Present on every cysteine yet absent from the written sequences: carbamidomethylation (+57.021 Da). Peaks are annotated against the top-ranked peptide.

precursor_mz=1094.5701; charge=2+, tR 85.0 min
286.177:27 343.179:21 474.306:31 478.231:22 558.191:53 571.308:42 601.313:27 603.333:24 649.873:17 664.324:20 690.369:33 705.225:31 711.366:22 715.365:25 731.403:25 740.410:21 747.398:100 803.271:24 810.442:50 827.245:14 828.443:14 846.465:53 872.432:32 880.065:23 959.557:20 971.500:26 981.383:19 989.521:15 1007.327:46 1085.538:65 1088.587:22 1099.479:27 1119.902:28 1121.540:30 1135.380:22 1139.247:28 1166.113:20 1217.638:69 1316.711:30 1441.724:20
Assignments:
- 474.306: y4
- 690.369: y6
- 747.398: y7
- 846.465: y8
- 959.557: y9
- 1088.587: y10
- 1217.638: y11
- 1316.711: y12
- 872.432: b8
- 971.500: b9
- 1441.724: b13
- 828.443: y8-H2O
Candidate: ELTDVSNLVEEIVGSEVSIR (prob. 0.90)
PTMs: none
Formula: C93H158N24O36
Theoretical neutral mass: 2187.1271 Da
Precursor error: -0.6 ppm
Matched intensity: 36%
Precursor neutral mass: 2187.126 Da
Order taken from the database: E1-L8, S15-E16, V17-R20

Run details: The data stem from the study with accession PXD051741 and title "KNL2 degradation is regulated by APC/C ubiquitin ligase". The sample analysed here came from Arabidopsis thaliana. The sample: extract: IgG bead affinity purification, in-gel tryptic digest. Proteins were digested with trypsin. Analysis was carried out on maXis.